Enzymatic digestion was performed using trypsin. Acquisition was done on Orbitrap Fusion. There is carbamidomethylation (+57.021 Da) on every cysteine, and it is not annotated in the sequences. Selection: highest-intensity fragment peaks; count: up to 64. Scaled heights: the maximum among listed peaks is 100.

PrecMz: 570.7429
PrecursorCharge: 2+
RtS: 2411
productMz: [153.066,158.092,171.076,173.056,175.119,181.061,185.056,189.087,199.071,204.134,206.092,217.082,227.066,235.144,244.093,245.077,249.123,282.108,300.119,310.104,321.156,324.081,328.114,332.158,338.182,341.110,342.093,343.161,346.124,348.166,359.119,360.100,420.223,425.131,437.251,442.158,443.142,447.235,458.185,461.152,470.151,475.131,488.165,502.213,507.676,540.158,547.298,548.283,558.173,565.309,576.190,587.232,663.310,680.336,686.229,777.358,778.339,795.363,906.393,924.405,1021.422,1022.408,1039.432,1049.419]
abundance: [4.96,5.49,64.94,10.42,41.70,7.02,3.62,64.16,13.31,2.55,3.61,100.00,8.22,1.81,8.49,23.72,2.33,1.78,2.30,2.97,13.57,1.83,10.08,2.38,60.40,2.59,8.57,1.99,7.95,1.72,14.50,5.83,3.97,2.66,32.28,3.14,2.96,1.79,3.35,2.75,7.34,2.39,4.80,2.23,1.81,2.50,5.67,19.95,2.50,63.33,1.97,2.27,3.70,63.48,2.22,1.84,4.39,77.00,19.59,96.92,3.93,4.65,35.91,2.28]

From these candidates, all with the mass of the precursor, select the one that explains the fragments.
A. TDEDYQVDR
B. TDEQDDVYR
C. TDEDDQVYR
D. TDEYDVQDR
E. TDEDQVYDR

Result: C, TDEDDQVYR.

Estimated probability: 99%
What each peak is:
- 158.092: y1-NH3+
- 175.119: y1+
- 189.087: a2+
- 199.071: b2-H2O+
- 217.082: b2+
- 227.066: int. DE-H2O
- 244.093: int. DQ
- 245.077: int. DE
- 321.156: y2-NH3+
- 328.114: b3-H2O+
- 332.158: y5-NH3++
- 338.182: y2+
- 343.161: int. DQV
- 346.124: b3+
- 359.119: int. DDQ
- 420.223: y3-NH3+
- 437.251: y3+
- 443.142: b4-H2O+
- 458.185: int. DDQV
- 461.152: b4+
- 475.131: int. DEDD
- 488.165: int. EDDQ
- 547.298: y4-H2O+
- 548.283: y4-NH3+
- 558.173: b5-H2O+
- 565.309: y4+
- 663.310: y5-NH3+
- 680.336: y5+
- 686.229: b6-H2O+
- 777.358: y6-H2O+
- 778.339: y6-NH3+
- 795.363: y6+
- 906.393: y7-H2O+
- 924.405: y7+
- 1021.422: y8-H2O+
- 1022.408: y8-NH3+
- 1039.432: y8+